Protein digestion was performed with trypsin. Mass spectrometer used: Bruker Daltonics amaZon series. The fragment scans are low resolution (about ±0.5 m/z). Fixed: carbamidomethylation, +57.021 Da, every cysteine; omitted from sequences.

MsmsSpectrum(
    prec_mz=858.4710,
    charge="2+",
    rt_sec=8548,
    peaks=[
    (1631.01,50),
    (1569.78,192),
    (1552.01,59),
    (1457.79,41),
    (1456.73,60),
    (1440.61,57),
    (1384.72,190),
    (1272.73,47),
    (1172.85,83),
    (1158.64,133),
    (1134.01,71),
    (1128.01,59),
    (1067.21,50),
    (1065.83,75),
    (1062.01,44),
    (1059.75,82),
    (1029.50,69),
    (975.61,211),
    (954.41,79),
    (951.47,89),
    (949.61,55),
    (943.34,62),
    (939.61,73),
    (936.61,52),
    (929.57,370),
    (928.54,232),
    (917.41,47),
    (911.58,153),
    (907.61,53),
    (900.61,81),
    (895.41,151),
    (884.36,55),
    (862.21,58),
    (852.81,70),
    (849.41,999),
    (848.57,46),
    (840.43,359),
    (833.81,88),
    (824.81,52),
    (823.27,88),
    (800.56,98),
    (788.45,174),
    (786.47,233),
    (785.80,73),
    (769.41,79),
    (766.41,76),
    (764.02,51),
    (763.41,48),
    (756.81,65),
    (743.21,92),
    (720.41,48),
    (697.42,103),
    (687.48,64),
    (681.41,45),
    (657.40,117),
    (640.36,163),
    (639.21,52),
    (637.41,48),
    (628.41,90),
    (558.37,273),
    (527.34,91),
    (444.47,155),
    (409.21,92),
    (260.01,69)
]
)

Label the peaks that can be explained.
444.47 (y4), 558.37 (y5), 687.48 (y6), 788.45 (y7), 1059.75 (y10), 1172.85 (y11), 1384.72 (y13), 657.40 (b6), 786.47 (b7), 928.54 (b9), 1029.50 (b10), 1158.64 (b11), 1272.73 (b12), 1456.73 (b14), 1569.78 (b15), 527.34 (b5-17), 640.36 (b6-17), 769.41 (b7-17), 840.43 (b8-17), 911.58 (b9-17), 900.61 (a9), 849.41 (precursor-18^2), 1457.79 (b14 13C)

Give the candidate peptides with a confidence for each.
NCGLVIEAATENLALK
Reliability: 99%

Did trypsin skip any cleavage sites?
No site was missed.

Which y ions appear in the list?
y4, y5, y6, y7, y10, y11 and y13.